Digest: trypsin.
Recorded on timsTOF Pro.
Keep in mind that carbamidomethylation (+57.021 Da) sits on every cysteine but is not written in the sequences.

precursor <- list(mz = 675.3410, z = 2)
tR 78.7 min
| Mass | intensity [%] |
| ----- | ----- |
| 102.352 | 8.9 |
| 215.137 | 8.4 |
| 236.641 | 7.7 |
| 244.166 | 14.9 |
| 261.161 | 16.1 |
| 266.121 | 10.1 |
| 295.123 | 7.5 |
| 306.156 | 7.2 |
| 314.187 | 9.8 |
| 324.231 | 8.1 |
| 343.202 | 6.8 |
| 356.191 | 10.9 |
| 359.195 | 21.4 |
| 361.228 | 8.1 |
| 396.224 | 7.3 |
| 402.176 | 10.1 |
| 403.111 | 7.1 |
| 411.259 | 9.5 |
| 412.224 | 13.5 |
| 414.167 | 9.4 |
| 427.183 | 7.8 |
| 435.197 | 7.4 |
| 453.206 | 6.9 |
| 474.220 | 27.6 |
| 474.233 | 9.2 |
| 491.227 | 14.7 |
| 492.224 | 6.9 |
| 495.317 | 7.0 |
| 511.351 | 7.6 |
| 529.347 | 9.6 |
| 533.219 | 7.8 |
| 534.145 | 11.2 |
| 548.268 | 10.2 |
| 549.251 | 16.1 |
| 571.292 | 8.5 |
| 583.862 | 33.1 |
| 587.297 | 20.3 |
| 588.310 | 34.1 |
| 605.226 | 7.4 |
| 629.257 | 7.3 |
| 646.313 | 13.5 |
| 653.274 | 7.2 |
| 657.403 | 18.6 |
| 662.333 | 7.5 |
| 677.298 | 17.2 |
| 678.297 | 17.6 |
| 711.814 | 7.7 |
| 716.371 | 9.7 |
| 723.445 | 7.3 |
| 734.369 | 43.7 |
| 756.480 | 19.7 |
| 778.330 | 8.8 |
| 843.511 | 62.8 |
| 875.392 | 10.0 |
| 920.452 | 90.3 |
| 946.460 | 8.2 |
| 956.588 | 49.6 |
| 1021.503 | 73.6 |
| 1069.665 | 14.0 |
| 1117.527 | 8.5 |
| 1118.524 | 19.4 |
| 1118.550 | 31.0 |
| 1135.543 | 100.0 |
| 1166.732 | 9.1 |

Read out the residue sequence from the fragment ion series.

Since the precursor at m/z 675.3410 has charge 2+, its neutral mass is 1348.667 Da.

The y ladder begins at 19.018 (water plus a proton) and is read from the C-terminus:
y2 244.166: +225.148 = maybe K + P; order not shown
y3 359.195: +115.029 = D
y4 474.220: +115.025 = D
y5 587.297: +113.077 = L/I
y6 734.369: +147.072 = F
y7 920.452: +186.083 = W
y8 1021.503: +101.051 = T
y9 1135.543: +114.040 = N
MH+ minus the last y ion: 214.13 = maybe L/I + T; order not shown

Reading, N- to C-terminus: {214.13}NTWFLDD{225.148} (unresolved stretches are given as masses). Any L could be I.

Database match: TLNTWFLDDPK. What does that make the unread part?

214.13 = TL (calculated 214.132)
225.148 = PK (calculated 225.148)
The whole peptide comes to 1348.666 Da, against 1348.667 measured.

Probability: 99%
Assigned peaks: 215.14 b2, 244.17 y2, 261.16 internal FL, 359.20 y3, 402.18 internal NTW, 412.22 b4-H2O, 474.22 y4, 587.30 y5, 716.37 y6-H2O, 734.37 y6, 920.45 y7, 1021.50 y8, 1117.53 y9-H2O, 1118.52 y9-NH3, 1135.54 y9